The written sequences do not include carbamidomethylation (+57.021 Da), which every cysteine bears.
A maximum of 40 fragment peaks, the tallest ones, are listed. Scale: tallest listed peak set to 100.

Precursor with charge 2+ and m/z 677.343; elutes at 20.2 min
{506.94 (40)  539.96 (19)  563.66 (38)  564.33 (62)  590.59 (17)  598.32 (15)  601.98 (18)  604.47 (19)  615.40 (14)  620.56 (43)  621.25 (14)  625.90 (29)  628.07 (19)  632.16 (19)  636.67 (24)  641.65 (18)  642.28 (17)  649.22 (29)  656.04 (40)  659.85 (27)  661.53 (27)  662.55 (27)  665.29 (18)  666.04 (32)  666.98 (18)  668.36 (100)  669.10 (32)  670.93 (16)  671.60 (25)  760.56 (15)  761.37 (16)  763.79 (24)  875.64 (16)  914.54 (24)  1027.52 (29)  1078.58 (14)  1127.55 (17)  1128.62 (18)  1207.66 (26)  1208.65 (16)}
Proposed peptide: ILDHDHYALEK, near certain, 99%
Formula: C61H92N16O19
Calculated mass: 1352.6725 Da
Share of listed intensity explained: 38%
Bond coverage: 7 of 10
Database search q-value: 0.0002
Residues the ladder does not order: H6-L9
Peaks accounted for:
y6	760.56
y7	875.64
y8(2+)	506.94
y9	1127.55
y9(2+)	564.33
y10(2+)	620.56
b9	1078.58
b9(2+)	539.96
b10	1207.66
b10(2+)	604.47
precursor-H2O(2+)	668.36
b10 iso1	1208.65

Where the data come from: Source organism: Eubacterium limosum. The study asks which enzymes let the human gut acetogen Eubacterium limosum demethylate proline betaine to N-methyl proline. Cells grown on defined medium with proline betaine were profiled by proteomics, and the proteomes were compared with lactate-grown cells to find the proline betaine:tetrahydrofolate methyltransferase system. Sample conditions: strain: ATCC 8486; material: cells; medium: defined medium with 50 mM proline betaine; treatment: growth substrate proline betaine. Cleaved with trypsin. Instrument for these spectra: Orbitrap Fusion. Fragment tolerance: 0.5 m/z.